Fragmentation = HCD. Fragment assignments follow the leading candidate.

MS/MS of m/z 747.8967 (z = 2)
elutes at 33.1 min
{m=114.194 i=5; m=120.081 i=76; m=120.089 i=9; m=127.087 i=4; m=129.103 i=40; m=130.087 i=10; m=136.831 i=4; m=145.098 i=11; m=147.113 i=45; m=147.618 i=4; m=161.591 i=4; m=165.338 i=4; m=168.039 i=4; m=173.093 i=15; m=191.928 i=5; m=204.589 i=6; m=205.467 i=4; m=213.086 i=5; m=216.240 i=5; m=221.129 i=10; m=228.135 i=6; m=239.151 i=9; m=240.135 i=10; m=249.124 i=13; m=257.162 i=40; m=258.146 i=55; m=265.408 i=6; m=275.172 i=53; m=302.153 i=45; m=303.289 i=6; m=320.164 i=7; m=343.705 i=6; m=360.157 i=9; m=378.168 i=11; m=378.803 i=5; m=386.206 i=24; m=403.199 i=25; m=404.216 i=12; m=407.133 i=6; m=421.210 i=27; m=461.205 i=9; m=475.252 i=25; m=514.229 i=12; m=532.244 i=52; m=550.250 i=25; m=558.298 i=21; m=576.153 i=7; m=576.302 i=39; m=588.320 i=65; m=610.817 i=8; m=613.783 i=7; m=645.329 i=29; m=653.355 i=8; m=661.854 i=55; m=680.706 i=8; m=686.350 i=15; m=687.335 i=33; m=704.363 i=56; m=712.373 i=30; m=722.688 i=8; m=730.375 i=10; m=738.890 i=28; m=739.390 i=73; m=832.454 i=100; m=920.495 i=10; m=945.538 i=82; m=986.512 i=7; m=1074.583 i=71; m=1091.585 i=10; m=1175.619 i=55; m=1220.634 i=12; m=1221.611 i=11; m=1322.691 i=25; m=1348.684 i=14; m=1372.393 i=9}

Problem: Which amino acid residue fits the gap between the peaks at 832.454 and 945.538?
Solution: Gap of 113.084 observed, consistent with residue mass 113.084 for leucine or isoleucine (L/I).

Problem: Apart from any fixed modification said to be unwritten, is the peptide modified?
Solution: Negative.

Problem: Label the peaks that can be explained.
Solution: 832.454 = y7; 945.538 = y8; 120.081 = Imm-F; 739.390 = prec-NH3^2; 1074.583 = y9; 588.320 = y10^2; 704.363 = y6; 1175.619 = y10; 661.854 = y11^2; 258.146 = y2-NH3; 275.172 = y2; 532.244 = b5-H2O; 147.113 = y1; 302.153 = b3-H2O; 257.162 = y2-H2O; 129.103 = y1-H2O; 576.302 = y5; 687.335 = y6-NH3; 712.373 = y12^2; 645.329 = b6-H2O; 738.890 = prec-H2O^2; 421.210 = b4; 1322.691 = y11; 550.250 = b5; 403.199 = b4-H2O; 475.252 = y4; 386.206 = y3-H2O; 558.298 = y5-H2O; 173.093 = b2; 686.350 = y6-H2O; 1348.684 = b12; 249.124 = internal TF; 1220.634 = b11; 404.216 = y3; 378.168 = internal FTE; 145.098 = a2; 221.129 = internal TF-CO; 1091.585 = b10; 130.087 = y1-NH3; 360.157 = internal FTE-H2O; 610.817 = b11^2; 320.164 = b3

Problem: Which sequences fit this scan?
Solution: ATFTEIKQTAEQK
Match confidence: 0.99

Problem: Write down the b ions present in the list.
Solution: b2, b3, b4, b5, b10, b11 and b12.